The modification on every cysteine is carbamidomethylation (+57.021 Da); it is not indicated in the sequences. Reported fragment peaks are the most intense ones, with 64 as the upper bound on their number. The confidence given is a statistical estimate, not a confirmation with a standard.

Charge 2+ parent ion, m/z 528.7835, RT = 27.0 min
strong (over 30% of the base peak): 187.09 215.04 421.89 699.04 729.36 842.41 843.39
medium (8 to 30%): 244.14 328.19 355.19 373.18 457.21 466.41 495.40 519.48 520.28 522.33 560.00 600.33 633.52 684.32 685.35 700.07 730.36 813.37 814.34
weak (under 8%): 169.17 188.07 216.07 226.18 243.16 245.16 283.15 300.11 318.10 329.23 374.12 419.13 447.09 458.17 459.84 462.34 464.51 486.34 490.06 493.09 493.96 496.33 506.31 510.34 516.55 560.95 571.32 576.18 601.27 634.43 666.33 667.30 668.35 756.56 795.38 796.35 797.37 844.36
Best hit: DVIENIEPK
How sure: secure, 99%
Mass error: +2.4 ppm
Share of listed intensity explained: 70%
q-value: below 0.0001
From protein: Nicotinate-nucleotide--dimethylbenzimidazole phosphoribosyltransferase (cobT, A0AAC9QSG4)
Position in protein: 8-16
Protein's organism: Eubacterium limosum
Observed mass: 1055.552 Da
Order not shown by the fragments: D1-V2, P8-K9
Fragment assignments: 187.09 a2 | 215.04 b2 | 226.18 y2-H2O | 244.14 y2 | 300.11 a3 | 328.19 b3 | 355.19 y3-H2O | 373.18 y3 | 374.12 y3 13C | 421.89 y7^2+ | 457.21 b4 | 458.17 b4 13C | 486.34 y4 | 571.32 b5 | 600.33 y5 | 601.27 y5 13C | 666.33 b6-H2O | 667.30 b6-NH3 | 668.35 b6-NH3 13C | 684.32 b6 | 685.35 b6 13C | 729.36 y6 | 730.36 y6 13C | 795.38 b7-H2O | 796.35 b7-NH3 | 797.37 b7-NH3 13C | 813.37 b7 | 814.34 b7 13C | 842.41 y7 | 843.39 y7 13C

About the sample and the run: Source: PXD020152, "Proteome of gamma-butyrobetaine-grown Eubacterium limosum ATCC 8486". The sample is from Eubacterium limosum. Cells lysed (RIPA, urea/thiourea), TCA precipitated, reduced, alkylated, trypsin digested; online 2D LC (high-pH C18 in 8 fractions, then low-pH C18) on Orbitrap Fusion, data-dependent MS/MS. The sample: strain: ATCC 8486; genome: CP019962.1; material: cells; treatment: gamma-butyrobetaine as growth substrate; dose: 50 mM; medium: defined anaerobic low salt medium. Enzymatic digestion was performed using trypsin. What were the spectra measured on? Orbitrap Fusion. The fragment scans are low resolution (about ±0.5 m/z).